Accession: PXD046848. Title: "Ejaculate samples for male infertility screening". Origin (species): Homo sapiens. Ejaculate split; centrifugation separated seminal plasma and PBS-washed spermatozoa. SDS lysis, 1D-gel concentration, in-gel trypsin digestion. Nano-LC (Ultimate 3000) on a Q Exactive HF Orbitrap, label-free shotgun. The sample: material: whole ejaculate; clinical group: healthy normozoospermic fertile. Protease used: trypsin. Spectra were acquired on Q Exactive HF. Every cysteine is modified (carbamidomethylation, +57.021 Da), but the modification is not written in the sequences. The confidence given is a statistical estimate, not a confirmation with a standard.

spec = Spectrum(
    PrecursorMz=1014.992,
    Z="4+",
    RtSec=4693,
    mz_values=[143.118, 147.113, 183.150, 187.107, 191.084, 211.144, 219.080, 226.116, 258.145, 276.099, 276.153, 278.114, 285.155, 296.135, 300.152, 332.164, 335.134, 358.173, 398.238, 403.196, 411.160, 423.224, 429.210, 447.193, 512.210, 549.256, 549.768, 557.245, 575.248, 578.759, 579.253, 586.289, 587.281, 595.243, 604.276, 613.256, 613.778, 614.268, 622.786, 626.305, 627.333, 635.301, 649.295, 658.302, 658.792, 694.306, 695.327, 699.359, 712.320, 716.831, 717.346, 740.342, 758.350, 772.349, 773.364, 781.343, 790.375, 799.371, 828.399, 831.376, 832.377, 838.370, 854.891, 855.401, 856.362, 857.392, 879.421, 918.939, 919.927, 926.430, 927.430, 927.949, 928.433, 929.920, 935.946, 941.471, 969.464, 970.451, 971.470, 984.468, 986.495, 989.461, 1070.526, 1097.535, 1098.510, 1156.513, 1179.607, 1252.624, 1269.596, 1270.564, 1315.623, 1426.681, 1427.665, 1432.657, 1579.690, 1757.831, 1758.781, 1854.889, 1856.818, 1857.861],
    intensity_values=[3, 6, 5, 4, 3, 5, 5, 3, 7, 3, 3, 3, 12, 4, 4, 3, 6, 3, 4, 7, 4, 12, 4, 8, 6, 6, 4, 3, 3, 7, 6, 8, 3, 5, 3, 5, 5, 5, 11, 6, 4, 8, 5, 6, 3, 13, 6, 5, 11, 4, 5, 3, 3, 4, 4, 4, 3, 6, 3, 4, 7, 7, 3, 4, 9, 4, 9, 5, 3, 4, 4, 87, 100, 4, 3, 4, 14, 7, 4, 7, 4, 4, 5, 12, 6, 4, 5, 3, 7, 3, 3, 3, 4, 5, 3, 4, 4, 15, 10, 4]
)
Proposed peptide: SAHDTTVSGLQM(+15.99)ALDVYNGLLPPYASCHLTELYFEK
P(correct): 99%
Modified residues: oxidation on M12 | Molecular formula: C181H274N44O58S2 | Taxon: Homo sapiens | Order not shown by the fragments: S1-H3, G9-L10, L14-D15, V16-L20, P23-A25, S26-C27, H28-T30
What each peak is: 147.11 is y1 +K; 276.15 is y2 +E; 423.22 is y3 +F; 586.29 is y4 +Y; 699.36 is y5 +L; 828.40 is y6 +E; 1179.61 is y9 +HLT; 1426.68 is y11 +SC; 1757.83 is y14 +PYA; 879.42 is y14^2; 1854.89 is y15 +P; 927.95 is y15^2; 984.47 is y16^2 +L; 296.14 is b3 +SAH; 411.16 is b4 +D; 512.21 is b5 +T; 613.26 is b6 +T; 712.32 is b7 +V; 799.37 is b8 +S; 969.46 is b10 +GL; 1097.54 is b11 +Q; 549.26 is b11^2; 622.79 is b12^2 +M(+15.99); 658.30 is b13^2 +A; 772.35 is b15^2 +LD; 258.15 is y2-H2O; 740.34 is y12-H2O^2; 918.94 is y15-H2O^2; 595.24 is b6-H2O; 694.31 is b7-H2O; 781.34 is b8-H2O; 838.37 is b9-H2O; 613.78 is b12-H2O^2; 614.27 is b12-NH3^2; 649.30 is b13-H2O^2; 941.47 is a10; 183.15 is internal LP-CO; 187.11 is internal VS; 191.08 is internal M(+15.99)A-CO; 211.14 is internal LP; 219.08 is internal M(+15.99)A; 276.10 is internal QM(+15.99); 278.11 is internal YN; 285.16 is internal NGL; 332.16 is internal M(+15.99)AL; 335.13 is internal YNG; 398.24 is internal NGLL; 429.21 is internal PPYA; 447.19 is internal M(+15.99)ALD